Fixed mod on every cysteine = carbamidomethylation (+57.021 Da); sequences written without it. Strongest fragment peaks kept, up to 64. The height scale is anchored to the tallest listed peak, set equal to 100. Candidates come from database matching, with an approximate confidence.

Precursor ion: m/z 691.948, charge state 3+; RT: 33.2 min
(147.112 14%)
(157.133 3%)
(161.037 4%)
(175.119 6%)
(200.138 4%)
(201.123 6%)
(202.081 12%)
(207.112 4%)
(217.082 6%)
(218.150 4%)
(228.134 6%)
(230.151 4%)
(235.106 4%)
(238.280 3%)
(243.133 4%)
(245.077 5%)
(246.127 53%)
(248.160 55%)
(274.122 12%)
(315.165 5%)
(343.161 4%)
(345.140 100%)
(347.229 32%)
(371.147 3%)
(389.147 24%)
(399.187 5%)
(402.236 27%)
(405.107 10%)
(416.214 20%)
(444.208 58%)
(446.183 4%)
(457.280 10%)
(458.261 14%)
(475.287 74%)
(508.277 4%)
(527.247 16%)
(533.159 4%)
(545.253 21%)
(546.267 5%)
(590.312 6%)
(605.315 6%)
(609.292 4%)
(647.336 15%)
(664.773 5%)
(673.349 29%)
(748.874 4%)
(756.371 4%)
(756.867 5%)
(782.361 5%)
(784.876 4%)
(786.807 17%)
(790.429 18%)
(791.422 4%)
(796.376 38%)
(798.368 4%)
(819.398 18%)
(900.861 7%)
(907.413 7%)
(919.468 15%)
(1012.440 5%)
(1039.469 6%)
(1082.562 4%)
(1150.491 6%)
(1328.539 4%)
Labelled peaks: 147.112 -> y(1); 218.150 -> y(2); 402.236 -> y(4); 796.376 -> y(7); 1039.469 -> y(9); 1328.539 -> y(11); 664.773 -> y(11)²⁺; 786.807 -> y(13)²⁺; 900.861 -> y(15)²⁺; 274.122 -> b(2); 389.147 -> b(3); 200.138 -> y(2)-H2O; 201.123 -> y(2)-NH3; 907.413 -> y(8)-NH3; 1150.491 -> y(10)-H2O; 246.127 -> a(2); 405.107 -> int DEC
Assignment: CLDIDECEDQPCHPSAK (confidence 99%)
Matched intensity: 27%
Bond coverage: 9 of 16
Taxon: Nasonia vitripennis
Measured neutral mass: 2072.822 Da
Residues whose order the peaks leave open: C1-L2, D5-E6, C7-E8, D9-Q10, P11-H13, P14-S15

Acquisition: Sample organism: Nasonia vitripennis. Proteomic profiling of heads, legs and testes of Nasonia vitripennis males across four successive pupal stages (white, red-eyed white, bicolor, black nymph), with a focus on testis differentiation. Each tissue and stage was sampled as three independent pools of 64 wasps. The protease used was trypsin. Mass spectrometer: Q Exactive HF.